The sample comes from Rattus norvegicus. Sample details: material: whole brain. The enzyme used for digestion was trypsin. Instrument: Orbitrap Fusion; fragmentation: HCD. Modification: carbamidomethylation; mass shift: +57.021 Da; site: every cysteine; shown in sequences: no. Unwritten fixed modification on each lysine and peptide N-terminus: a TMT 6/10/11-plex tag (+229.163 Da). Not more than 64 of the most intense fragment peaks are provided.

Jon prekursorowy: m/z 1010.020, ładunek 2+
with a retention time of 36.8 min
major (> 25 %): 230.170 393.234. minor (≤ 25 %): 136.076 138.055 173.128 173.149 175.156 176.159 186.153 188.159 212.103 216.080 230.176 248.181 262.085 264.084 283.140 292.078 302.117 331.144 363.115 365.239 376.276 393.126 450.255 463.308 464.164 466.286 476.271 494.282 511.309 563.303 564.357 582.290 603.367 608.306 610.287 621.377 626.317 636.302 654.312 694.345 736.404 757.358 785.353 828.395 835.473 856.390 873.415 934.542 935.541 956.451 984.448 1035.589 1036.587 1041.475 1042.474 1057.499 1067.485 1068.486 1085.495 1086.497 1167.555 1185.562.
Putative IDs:
1) YTCMAQTVVDGTSK (prob. 0.99)
Chemical formula: C80[13C]8H145N19[15N]2O28S2
Monoisotopic mass: 2018.0218 Da
Bond coverage: 13 of 13
Protein match: Contactin-2 (Cntn2, P22063)
Position in protein: 587-600
Species: Rattus norvegicus
Precursor neutral mass: 2018.025 Da
Order not fixed by the main ion series: none
Peak assignments: 230.170 tag ion, 393.234 b1, 621.377 y4, 654.312 b3, 365.239 a1, 785.353 b4, 626.317 a3, 494.282 b2, 856.390 b5, 463.308 y2, 376.276 y1, 984.448 b6, 757.358 a4, 262.085 int TC, 466.286 a2, 736.404 y5, 1086.497 b7 M+1, 828.395 a5, 1085.495 b7, 835.473 y6, 1068.486 b7-H2O M+1, 363.115 int CMA, 956.451 a6, 1067.485 b7-H2O, 564.357 y3, 292.078 int CM, 393.126 int TCM, 636.302 b3-H2O, 136.076 immonium Y, 603.367 y4-H2O, 1057.499 a7, 1036.587 y8 M+1, 464.164 int TCMA, 476.271 b2-H2O, 264.084 int CM-CO, 1035.589 y8, 331.144 int MAQ, 934.542 y7